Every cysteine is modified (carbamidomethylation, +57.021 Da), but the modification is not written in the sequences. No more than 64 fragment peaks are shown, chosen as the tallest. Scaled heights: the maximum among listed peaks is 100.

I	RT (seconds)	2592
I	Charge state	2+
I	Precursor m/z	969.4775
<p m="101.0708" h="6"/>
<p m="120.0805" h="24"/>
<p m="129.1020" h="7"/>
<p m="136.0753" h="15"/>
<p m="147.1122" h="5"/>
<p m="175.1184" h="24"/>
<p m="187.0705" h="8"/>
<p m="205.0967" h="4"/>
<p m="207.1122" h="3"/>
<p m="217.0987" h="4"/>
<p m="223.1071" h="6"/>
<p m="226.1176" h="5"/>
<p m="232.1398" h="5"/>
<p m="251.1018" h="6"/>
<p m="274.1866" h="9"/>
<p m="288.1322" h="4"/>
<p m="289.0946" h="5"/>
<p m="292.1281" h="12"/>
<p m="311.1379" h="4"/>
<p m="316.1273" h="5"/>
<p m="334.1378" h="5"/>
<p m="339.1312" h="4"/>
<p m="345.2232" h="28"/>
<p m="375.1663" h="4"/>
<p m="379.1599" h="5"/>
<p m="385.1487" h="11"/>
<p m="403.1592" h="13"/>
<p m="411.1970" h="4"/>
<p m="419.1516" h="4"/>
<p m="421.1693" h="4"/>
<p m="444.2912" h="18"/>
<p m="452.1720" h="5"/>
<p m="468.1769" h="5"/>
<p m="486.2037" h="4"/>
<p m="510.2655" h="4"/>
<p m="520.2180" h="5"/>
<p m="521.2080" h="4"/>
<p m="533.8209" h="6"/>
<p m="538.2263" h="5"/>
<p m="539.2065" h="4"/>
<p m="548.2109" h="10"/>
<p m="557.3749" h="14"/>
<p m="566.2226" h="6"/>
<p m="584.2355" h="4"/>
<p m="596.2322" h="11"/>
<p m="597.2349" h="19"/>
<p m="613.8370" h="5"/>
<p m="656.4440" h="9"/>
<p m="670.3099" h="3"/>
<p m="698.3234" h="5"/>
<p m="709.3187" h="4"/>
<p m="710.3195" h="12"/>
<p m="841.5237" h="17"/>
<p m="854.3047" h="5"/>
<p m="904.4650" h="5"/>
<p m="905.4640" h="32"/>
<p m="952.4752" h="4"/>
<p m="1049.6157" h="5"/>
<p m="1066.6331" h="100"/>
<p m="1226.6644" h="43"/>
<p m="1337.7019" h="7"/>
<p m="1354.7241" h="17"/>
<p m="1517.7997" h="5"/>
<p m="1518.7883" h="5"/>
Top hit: Q(+0.98)GFSYQCPQGQVIVAVR [99%]
PTMs: deamidation on Q1 | Molecular formula: C85H132N24O26S | Calculated mass: 1936.9465 Da | Precursor error: -3.1 ppm | Share of listed intensity explained: 69% | Bond coverage: 13 of 16 | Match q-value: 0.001 | From protein: Dermatopontin (DPT, Q07507) | Location: 44-60
Identified fragments: 175.1184 y1, 274.1866 y2, 345.2232 y3, 444.2912 y4, 557.3749 y5, 656.4440 y6, 841.5237 y8, 1066.6331 y10, 533.8209 y10++, 1226.6644 y11, 613.8370 y11++, 1354.7241 y12, 187.0705 b2, 334.1378 b3, 421.1693 b4, 584.2355 b5, 1049.6157 y10-NH3, 1337.7019 y12-NH3, 316.1273 b3-H2O, 403.1592 b4-H2O, 566.2226 b5-H2O, 854.3047 b7-H2O, 205.0967 int. GF, 223.1071 int. SY-CO, 226.1176 int. PQ, 251.1018 int. SY, 289.0946 int. QC, 292.1281 int. YQ, 379.1599 int. SYQ, 411.1970 int. PQGQ, 510.2655 int. PQGQV, 101.0708 immonium Q, 120.0805 immonium F, 136.0753 immonium Y

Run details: Sample: Homo sapiens. Sample details: material: dental calculus; extract: EDTA demineralization, FASP tryptic digest. Proteolytic enzyme: trypsin. Instrument: Q Exactive HF.